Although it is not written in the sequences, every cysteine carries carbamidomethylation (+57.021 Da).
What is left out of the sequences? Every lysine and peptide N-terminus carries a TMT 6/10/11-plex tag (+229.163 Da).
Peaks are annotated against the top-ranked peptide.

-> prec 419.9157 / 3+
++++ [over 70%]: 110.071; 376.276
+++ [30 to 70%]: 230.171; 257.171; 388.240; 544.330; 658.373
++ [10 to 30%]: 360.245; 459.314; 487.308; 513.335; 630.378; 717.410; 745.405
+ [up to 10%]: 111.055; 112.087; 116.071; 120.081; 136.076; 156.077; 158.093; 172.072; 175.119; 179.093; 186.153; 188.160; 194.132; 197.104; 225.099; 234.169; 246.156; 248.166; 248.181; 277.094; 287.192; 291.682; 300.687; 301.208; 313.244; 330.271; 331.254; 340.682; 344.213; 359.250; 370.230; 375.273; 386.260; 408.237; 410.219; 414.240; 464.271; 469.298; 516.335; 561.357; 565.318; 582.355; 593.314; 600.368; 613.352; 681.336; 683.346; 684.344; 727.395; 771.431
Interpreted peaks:
376.276	y(1)
513.335	y(2)
257.171	y(2)^2
600.368	y(3)
300.687	y(3)^2
771.431	y(5)
287.192	b(1)
388.240	b(2)
487.308	b(3)
544.330	b(4)
658.373	b(5)
745.405	b(6)
359.250	y(1)-NH3
582.355	y(3)-H2O
291.682	y(3)-H2O^2
370.230	b(2)-H2O
469.298	b(3)-H2O
727.395	b(6)-H2O
360.245	a(2)
459.314	a(3)
516.335	a(4)
630.378	a(5)
717.410	a(6)
414.240	p-NH3^3
172.072	int GN
197.104	int SH-CO
225.099	int SH
110.071	imm(H)
230.171	whole tag
Rank 1: GTVGNSHK (firm)
Modified residues: only the fixed ones
Elemental formula: C48[13C]8H94N14[15N]2O16
Calculated mass: 1256.7243 Da
Mass error: +0.8 ppm
Matched intensity: 80%
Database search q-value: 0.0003
Measured neutral mass: 1256.725 Da

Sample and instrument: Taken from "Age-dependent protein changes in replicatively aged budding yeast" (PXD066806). Sample species: Saccharomyces cerevisiae. Nuclei isolated with a kit, bead-beaten in urea buffer, reduced, alkylated, methanol/chloroform precipitated, trypsin digested, C18 desalted, TMT labelled and pooled; nano C18 LC, 2 h gradient, Q Exactive HF-X, HCD MS2. Sample details: strain: BY4743 (diploid); material: isolated nuclei. Digestion of the proteins employed trypsin.